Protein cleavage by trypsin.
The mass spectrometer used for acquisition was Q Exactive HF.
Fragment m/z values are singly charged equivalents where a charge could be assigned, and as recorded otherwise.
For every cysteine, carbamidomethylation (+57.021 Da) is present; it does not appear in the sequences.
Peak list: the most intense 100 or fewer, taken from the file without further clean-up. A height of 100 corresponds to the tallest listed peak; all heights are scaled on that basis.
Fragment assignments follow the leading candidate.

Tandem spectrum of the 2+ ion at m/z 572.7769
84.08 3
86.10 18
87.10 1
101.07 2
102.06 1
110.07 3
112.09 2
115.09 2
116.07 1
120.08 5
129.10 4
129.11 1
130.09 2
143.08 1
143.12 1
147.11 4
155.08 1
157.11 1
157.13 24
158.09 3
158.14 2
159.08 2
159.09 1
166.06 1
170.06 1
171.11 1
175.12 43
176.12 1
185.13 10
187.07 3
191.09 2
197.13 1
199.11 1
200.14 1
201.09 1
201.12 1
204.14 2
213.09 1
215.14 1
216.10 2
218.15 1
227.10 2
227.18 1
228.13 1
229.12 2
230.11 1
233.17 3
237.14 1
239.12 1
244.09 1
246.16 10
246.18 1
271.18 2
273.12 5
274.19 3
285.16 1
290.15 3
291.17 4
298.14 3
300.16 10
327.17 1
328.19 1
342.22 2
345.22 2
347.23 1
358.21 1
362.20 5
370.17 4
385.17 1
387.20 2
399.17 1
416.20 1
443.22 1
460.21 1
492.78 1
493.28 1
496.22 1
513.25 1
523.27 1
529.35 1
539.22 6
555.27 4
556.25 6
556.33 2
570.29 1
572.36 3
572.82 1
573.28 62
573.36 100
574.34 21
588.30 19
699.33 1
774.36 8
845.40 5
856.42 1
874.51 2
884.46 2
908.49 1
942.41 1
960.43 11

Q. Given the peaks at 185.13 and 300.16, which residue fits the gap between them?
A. The gap is 115.03, which matches aspartate (D), residue mass 115.03.

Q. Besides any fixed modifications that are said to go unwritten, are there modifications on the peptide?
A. The answer is no.

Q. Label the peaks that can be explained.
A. {"84.08": "K-NH3 immonium", "86.10": "L/I immonium", "87.10": "L/I immonium isotope", "102.06": "E immonium", "129.10": "y1-H2O", "130.09": "y1-NH3", "147.11": "y1", "157.13": "a2", "158.14": "a2 isotope", "159.08": "int. AS", "185.13": "b2", "187.07": "int. DA", "199.11": "int. EP-CO", "201.09": "int. EA", "204.14": "y2", "216.10": "int. ASG", "227.10": "int. EP", "244.09": "int. DAG", "291.17": "y3", "298.14": "int. PEA", "300.16": "b3", "362.20": "y4", "385.17": "int. PEAS", "570.29": "y6-H2O", "588.30": "y6", "699.33": "y7-H2O", "774.36": "y8", "845.40": "y9", "942.41": "y10-H2O", "960.43": "y10"}

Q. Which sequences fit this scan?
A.
  ALDAGEPEASGK [0.99]

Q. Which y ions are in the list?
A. y1, y2, y3, y4, y6, y8, y9 and y10.

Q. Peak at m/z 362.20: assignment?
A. The peak at m/z 362.20 belongs to y4, i.e. the last 4 residues (ASGK), charge 1+.